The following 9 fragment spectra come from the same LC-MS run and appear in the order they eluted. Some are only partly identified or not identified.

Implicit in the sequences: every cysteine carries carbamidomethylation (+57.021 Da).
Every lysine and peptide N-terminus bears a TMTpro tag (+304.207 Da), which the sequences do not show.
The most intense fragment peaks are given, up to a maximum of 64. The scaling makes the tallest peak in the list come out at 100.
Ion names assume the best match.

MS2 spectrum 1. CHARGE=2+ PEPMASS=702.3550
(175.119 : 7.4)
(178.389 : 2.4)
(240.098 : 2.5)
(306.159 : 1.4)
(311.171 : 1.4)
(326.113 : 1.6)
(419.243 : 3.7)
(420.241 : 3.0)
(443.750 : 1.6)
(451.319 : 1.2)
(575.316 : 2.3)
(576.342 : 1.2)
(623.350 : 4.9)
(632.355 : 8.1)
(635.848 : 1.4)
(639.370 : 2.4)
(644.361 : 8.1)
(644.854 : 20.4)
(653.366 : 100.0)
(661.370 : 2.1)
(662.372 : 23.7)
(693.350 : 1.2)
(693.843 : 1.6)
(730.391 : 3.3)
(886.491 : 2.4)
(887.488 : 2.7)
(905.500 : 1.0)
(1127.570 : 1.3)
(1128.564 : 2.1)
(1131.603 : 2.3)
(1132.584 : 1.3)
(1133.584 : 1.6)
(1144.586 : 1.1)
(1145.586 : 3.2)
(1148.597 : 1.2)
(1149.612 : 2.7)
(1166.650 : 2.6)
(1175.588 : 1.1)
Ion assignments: [(653.366, "precursor-H3PO4 2+"), (175.119, "y1"), (419.243, "y3"), (730.391, "y6-H3PO4"), (420.241, "b1"), (887.488, "b5-H3PO4"), (886.491, "y7-H3PO4"), (661.370, "y5"), (693.843, "precursor-NH3 2+"), (443.750, "y7-H3PO4 2+"), (306.159, "y2"), (576.342, "b2"), (693.350, "precursor-H2O 2+")]
Hits:
* DRS[+79.9663]LEIMR: 99%
Cleavages seen: 6 of 7
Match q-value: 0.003

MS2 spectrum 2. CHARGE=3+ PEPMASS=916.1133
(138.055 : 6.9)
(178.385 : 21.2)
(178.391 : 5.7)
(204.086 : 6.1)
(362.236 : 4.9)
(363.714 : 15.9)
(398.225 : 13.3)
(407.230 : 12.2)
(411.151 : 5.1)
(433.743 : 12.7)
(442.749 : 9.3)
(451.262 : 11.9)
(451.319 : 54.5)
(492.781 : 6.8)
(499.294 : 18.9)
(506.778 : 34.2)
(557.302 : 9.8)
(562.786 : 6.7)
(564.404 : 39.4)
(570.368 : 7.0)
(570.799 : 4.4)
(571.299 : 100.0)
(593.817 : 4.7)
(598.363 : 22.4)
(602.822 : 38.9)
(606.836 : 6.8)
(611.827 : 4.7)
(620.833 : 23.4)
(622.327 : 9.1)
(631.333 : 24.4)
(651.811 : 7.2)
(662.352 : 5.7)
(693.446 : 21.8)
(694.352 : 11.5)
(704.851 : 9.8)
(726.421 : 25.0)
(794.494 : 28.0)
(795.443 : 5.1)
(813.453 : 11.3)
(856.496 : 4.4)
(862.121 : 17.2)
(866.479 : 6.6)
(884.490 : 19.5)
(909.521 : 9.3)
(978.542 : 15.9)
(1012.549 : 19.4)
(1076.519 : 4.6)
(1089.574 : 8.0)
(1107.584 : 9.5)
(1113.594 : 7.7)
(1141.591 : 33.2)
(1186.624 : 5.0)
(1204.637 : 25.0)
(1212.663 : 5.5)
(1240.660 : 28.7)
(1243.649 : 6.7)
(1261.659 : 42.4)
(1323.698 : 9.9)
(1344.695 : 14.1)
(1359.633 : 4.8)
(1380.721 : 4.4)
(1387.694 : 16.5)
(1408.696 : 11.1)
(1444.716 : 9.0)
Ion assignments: [(571.299, "b8 2+"), (451.319, "y1"), (1261.659, "y9-H3PO4"), (564.404, "y2"), (602.822, "y8-H3PO4 2+"), (506.778, "b7 2+"), (1141.591, "b8"), (1240.660, "b9"), (794.494, "y4"), (726.421, "b4"), (1204.637, "y8-H3PO4"), (631.333, "y9-H3PO4 2+"), (620.833, "b9 2+"), (598.363, "b3"), (693.446, "y3"), (884.490, "b6"), (1012.549, "b7"), (499.294, "b2"), (1387.694, "b10"), (978.542, "y6-H3PO4"), (363.714, "b4 2+"), (398.225, "b5-H2O 2+"), (433.743, "b6-H2O 2+"), (407.230, "b5 2+"), (694.352, "b10 2+"), (813.453, "b5"), (1408.696, "y10-H3PO4"), (1323.698, "b10-CH4SO"), (704.851, "y10-H3PO4 2+"), (1107.584, "y7-H3PO4"), (442.749, "b6 2+"), (909.521, "y5"), (1444.716, "b11"), (1113.594, "a8"), (651.811, "y8 2+"), (570.368, "a3"), (562.786, "b8-NH3 2+"), (866.479, "b6-H2O"), (1212.663, "a9"), (795.443, "b5-H2O"), (362.236, "b1"), (1359.633, "y9"), (611.827, "b9-H2O 2+"), (1076.519, "y6"), (1380.721, "b11-CH4SO"), (856.496, "a6")]
Hits:
* GHVQSAQEVM[+15.9949]GPES[+79.9663]DTELK: 99%
Cleavages seen: 17 of 18
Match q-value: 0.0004

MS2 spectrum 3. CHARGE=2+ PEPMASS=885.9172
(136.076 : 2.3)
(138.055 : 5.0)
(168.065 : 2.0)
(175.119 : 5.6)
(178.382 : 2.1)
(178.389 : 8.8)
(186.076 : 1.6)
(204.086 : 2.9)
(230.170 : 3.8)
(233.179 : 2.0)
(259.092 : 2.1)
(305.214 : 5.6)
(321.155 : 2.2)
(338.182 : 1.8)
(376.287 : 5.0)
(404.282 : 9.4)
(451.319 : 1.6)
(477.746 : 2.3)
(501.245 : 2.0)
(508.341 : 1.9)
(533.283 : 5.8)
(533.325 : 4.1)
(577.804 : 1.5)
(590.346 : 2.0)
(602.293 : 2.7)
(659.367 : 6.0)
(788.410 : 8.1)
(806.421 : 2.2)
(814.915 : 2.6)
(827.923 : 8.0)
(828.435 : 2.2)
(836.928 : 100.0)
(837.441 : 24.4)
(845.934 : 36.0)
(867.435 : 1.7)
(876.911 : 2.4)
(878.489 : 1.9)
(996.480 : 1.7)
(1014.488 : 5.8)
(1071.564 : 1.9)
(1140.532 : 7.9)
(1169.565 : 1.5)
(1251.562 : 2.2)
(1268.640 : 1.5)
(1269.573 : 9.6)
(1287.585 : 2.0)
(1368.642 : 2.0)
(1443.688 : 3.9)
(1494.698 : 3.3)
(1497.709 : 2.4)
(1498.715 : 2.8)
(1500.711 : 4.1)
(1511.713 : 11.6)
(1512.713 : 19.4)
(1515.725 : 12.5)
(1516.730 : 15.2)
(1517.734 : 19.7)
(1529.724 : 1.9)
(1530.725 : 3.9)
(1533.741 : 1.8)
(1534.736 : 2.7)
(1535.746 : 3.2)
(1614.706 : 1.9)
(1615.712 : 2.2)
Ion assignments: [(836.928, "precursor-H3PO4 2+"), (837.441, "precursor-H3PO4 2+ iso1"), (1269.573, "y11-H3PO4"), (404.282, "b1"), (788.410, "b5-H2O"), (1140.532, "y10-H3PO4"), (659.367, "b4-H2O"), (175.119, "y1"), (305.214, "intact tag"), (376.287, "a1"), (533.325, "b2"), (602.293, "y4"), (876.911, "precursor-H2O 2+"), (136.076, "imm(Y)"), (321.155, "y2-NH3"), (806.421, "b5"), (590.346, "b3"), (501.245, "y3"), (1071.564, "b8-H3PO4"), (338.182, "y2"), (996.480, "y8-H3PO4"), (867.435, "y7-H3PO4")]
Hits:
* VEGSEPS[+79.9663]VTYYR: 80%
* VEGS[+79.9663]EPSVTYYR: 20%
Same sequence; the site is what is uncertain.

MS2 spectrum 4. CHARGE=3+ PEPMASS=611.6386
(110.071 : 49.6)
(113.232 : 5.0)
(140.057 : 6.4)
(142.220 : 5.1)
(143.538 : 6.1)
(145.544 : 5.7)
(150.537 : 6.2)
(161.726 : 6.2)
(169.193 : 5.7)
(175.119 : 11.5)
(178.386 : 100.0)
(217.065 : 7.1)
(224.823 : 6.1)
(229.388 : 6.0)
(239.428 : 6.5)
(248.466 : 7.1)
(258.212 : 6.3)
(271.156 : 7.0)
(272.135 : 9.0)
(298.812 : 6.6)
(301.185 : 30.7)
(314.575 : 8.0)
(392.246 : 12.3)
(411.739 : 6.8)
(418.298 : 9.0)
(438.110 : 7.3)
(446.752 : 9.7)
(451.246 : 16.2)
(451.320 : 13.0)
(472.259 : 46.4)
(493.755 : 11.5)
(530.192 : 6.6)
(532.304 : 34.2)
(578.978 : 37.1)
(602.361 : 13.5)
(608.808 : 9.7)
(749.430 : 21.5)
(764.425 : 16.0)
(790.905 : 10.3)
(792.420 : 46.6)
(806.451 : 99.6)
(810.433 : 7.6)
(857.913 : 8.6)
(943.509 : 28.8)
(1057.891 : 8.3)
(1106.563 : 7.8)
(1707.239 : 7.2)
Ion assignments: [(806.451, "y7"), (110.071, "imm(H)"), (792.420, "b5-H3PO4"), (472.259, "y8 2+"), (578.978, "precursor-H3PO4 3+"), (532.304, "b3-H3PO4"), (943.509, "y8"), (749.430, "y6"), (602.361, "y5"), (392.246, "b1"), (175.119, "y1"), (493.755, "b7-H3PO4 2+"), (272.135, "y2-NH3"), (1106.563, "y9")]
Hits:
* SAS[+79.9663]PYHGFTIVNR: 99%
Cleavages seen: 7 of 12

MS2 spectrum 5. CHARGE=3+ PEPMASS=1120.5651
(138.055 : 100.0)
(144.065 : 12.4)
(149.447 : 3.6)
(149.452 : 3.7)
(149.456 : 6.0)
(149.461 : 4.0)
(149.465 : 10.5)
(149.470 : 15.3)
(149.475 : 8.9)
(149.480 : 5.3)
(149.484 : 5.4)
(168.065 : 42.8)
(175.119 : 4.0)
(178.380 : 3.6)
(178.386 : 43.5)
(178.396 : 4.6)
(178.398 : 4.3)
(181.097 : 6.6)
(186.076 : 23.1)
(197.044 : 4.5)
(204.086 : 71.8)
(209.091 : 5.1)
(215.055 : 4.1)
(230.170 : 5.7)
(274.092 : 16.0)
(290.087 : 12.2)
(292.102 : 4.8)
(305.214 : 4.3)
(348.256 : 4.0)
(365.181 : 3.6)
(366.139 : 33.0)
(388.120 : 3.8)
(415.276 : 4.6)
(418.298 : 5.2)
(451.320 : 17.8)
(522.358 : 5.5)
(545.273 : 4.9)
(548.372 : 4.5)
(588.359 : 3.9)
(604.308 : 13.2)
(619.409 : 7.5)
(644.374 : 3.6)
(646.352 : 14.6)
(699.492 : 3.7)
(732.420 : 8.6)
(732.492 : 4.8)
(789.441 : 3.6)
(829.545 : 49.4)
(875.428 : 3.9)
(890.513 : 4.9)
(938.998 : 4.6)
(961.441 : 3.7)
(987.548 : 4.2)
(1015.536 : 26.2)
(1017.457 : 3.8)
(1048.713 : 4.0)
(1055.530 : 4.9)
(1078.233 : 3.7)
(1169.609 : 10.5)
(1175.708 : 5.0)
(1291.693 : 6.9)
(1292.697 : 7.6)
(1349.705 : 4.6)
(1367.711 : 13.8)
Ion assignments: [(829.545, "y5"), (1015.536, "b7"), (451.320, "y1"), (646.352, "y9 2+"), (1367.711, "b11"), (1169.609, "b9"), (732.420, "b4"), (1292.697, "y9 iso1"), (1291.693, "y9"), (522.358, "y2"), (418.298, "b1"), (732.492, "y4"), (1349.705, "b11-H2O"), (415.276, "y5 2+"), (305.214, "intact tag"), (987.548, "a7"), (789.441, "b5")]
Hits:
* LGEQGPEPGPTPPQT[+79.9663]PTPPST[+79.9663]PPLAK: 35%
* LGEQGPEPGPTPPQTPT[+79.9663]PPST[+79.9663]PPLAK: 30%
* LGEQGPEPGPTPPQT[+79.9663]PTPPS[+79.9663]TPPLAK: 10%
* LGEQGPEPGPTPPQTPT[+79.9663]PPS[+79.9663]TPPLAK: 10%
* none of these: 15%
Same sequence; the site is what is uncertain.

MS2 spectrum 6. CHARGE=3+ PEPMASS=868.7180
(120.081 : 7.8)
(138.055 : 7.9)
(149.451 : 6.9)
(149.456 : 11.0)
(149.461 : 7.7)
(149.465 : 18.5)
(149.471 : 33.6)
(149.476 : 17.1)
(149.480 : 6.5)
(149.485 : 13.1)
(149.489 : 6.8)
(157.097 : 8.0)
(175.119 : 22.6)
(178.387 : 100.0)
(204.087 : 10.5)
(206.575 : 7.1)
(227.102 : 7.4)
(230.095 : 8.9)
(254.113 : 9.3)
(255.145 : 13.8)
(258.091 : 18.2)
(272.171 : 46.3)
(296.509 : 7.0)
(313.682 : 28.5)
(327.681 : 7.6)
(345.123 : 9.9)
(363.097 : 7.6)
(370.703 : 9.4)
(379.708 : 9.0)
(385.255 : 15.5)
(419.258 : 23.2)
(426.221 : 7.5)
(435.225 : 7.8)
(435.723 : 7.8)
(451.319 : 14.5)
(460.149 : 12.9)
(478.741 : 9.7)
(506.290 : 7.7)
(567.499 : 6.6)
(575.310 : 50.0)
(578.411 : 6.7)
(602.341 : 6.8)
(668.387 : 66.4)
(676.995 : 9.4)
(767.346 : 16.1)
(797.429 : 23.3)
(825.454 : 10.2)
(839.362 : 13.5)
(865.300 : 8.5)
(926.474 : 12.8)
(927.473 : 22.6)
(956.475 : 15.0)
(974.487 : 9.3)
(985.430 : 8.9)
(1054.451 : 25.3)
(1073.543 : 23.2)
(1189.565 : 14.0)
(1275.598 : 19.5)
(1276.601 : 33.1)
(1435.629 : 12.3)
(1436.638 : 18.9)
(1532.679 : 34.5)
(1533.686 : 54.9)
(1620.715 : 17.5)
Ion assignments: [(668.387, "y5"), (1533.686, "y12 iso1"), (575.310, "b4-H3PO4"), (272.171, "y2"), (1532.679, "y12"), (1054.451, "b8-H2O"), (797.429, "y6"), (1073.543, "y8"), (419.258, "b2"), (175.119, "y1"), (1275.598, "y10"), (1436.638, "y11 iso1"), (385.255, "y3"), (255.145, "y2-NH3"), (839.362, "b6-H2O"), (460.149, "int. PCSD"), (926.474, "y7"), (1435.629, "y11"), (345.123, "int. SPC"), (974.487, "b8-H3PO4"), (985.430, "b7"), (120.081, "imm(F)"), (506.290, "b3"), (363.097, "int. CSD")]
Hits:
* GGSS[+79.9663]PSQSPCSDFEEPWLPR: 95%
Cleavages seen: 13 of 19

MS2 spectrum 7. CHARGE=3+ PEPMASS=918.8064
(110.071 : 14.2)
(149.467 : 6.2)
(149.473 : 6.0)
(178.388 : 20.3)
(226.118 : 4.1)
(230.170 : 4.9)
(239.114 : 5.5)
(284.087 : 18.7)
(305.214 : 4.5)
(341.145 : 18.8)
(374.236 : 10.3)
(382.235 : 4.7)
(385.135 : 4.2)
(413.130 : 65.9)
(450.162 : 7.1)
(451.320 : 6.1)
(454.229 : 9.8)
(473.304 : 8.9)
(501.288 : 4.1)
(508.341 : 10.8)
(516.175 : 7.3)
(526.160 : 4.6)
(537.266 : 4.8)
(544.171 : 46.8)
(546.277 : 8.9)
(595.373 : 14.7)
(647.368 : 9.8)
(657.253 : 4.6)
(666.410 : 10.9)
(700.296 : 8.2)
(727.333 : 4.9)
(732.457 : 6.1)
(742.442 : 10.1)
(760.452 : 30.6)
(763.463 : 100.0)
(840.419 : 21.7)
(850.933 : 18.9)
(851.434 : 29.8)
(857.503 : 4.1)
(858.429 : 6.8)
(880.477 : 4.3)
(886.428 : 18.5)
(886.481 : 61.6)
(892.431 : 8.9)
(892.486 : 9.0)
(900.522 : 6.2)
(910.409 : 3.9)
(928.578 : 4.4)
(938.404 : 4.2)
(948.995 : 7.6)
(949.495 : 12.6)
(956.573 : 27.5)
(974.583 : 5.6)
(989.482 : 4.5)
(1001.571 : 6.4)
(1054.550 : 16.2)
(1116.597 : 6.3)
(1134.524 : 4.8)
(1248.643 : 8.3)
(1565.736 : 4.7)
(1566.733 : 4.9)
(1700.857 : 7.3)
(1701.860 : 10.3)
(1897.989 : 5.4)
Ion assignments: [(763.463, "y5"), (760.452, "b5-H3PO4"), (851.434, "y13 2+ iso1"), (956.573, "b7-H3PO4"), (840.419, "b5-H2O"), (850.933, "y13 2+"), (341.145, "int. PQD"), (1054.550, "b7"), (595.373, "y3"), (110.071, "imm(H)"), (949.495, "y15 2+ iso1"), (666.410, "y4"), (508.341, "y2"), (1701.860, "y13 iso1"), (647.368, "b4-H3PO4"), (454.229, "int. PQDI"), (473.304, "b2-H3PO4"), (700.296, "int. PQDIMD"), (948.995, "y15 2+"), (1700.857, "y13"), (858.429, "b5"), (1001.571, "y7"), (1116.597, "y8"), (900.522, "y6"), (451.320, "y1"), (239.114, "int. TH"), (727.333, "b4-H2O"), (537.266, "int. PVPQD"), (382.235, "y5 2+"), (305.214, "intact tag"), (857.503, "b6-H3PO4"), (501.288, "y7 2+"), (226.118, "int. PQ")]
Hits:
* S[+79.9663]VSSIPVPQDIMDTHPASGK: 80%
* SVS[+79.9663]SIPVPQDIMDTHPASGK: 20%
Same sequence; the site is what is uncertain.

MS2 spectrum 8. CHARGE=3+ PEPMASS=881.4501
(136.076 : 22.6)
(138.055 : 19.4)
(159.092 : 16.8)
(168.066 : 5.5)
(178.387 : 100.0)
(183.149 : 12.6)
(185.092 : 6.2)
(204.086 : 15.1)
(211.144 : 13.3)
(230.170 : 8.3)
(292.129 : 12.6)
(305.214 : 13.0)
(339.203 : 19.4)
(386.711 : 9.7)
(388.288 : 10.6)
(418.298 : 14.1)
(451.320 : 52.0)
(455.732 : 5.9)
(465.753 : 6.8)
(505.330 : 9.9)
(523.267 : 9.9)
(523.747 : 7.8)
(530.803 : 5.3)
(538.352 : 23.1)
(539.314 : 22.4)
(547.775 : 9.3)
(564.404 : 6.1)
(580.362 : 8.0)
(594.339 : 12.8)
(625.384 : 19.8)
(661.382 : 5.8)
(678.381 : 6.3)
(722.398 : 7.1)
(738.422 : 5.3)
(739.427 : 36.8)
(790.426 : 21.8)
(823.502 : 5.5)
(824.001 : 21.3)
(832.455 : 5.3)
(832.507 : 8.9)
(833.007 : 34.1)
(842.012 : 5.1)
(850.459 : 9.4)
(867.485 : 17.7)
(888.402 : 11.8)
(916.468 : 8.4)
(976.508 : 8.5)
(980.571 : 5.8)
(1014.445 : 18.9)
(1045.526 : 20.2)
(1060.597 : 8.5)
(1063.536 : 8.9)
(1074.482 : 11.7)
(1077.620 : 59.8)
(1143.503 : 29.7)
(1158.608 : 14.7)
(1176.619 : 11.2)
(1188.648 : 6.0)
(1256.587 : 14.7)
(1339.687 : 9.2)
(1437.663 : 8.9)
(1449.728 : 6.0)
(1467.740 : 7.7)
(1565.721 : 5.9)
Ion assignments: [(1077.620, "y7"), (451.320, "y1"), (739.427, "y4"), (1143.503, "b7-H2O"), (538.352, "y2"), (136.076, "imm(Y)"), (539.314, "y7 2+"), (790.426, "b5-H3PO4"), (625.384, "y3"), (339.203, "int. QPL"), (867.485, "y5"), (159.092, "imm(W)"), (1256.587, "b8-H2O"), (418.298, "b1"), (211.144, "int. PL"), (305.214, "intact tag"), (594.339, "y8-H2O 2+"), (183.149, "int. PL-CO"), (292.129, "int. YQ"), (888.402, "b5"), (1074.482, "b6"), (1176.619, "b8-H3PO4"), (505.330, "b2"), (850.459, "y5-NH3"), (1339.687, "b9-H3PO4"), (1063.536, "b7-H3PO4"), (1437.663, "b9"), (1060.597, "y7-NH3"), (976.508, "b6-H3PO4"), (1467.740, "b10-H3PO4"), (722.398, "y4-NH3"), (1188.648, "y8-NH3"), (1565.721, "b10"), (661.382, "b4-H3PO4"), (980.571, "y6"), (530.803, "y7-NH3 2+")]
Hits:
* LSS[+79.9663]SEWSLYQPLQNSSK: 50%
* LSSS[+79.9663]EWSLYQPLQNSSK: 45%
Same sequence; the site is what is uncertain.

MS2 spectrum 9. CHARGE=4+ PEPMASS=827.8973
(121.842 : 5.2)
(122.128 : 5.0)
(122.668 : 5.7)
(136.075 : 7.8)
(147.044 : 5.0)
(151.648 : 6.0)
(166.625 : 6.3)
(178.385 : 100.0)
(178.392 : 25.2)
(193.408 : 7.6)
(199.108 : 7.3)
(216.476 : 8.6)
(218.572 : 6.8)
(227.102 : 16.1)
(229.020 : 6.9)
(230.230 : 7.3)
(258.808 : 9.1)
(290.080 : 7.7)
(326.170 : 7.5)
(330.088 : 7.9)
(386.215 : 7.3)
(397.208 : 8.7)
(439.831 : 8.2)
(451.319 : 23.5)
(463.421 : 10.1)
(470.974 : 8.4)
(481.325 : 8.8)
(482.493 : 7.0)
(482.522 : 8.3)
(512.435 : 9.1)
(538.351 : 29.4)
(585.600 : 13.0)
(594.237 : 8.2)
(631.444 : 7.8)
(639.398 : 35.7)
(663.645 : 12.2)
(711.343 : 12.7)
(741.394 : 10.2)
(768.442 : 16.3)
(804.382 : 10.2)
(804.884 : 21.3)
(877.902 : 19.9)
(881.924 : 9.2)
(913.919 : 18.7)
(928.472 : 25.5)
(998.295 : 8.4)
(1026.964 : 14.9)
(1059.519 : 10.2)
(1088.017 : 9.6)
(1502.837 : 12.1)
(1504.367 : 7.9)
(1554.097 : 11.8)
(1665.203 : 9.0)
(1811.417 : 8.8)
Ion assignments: [(639.398, "y3"), (538.351, "y2"), (928.472, "y5"), (451.319, "y1"), (877.902, "b11 2+"), (768.442, "y4"), (711.343, "b9 2+"), (804.382, "b10 2+"), (1059.519, "y6"), (397.208, "b4-NH3 2+"), (594.237, "int. PYWM[+15.9949]"), (136.075, "imm(Y)"), (326.170, "int. PEV")]
Hits:
* RDSFIGT[+79.9663]PYWM[+15.9949]APEVVMCETSK: 60%
* RDSFIGTPY[+79.9663]WM[+15.9949]APEVVMCETSK: 25%
* none of these: 15%
Same sequence; the site is what is uncertain.

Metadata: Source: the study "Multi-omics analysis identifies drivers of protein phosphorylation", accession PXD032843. Organism: Mus musculus. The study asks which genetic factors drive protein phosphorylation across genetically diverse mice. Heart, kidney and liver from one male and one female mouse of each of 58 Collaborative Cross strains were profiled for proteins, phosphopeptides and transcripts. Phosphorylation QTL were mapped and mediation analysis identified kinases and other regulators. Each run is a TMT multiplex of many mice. Sample details: strain: Collaborative Cross strains (mixed in multiplex); material: kidney; treatment: fasted 6 hours; extract: Fe-NTA phosphopeptide enrichment; multiplexed samples: male and female mice of 58 Collaborative Cross strains plus pooled reference. Proteins were subjected to digestion with trypsin. Tandem mass spectra were obtained by HCD.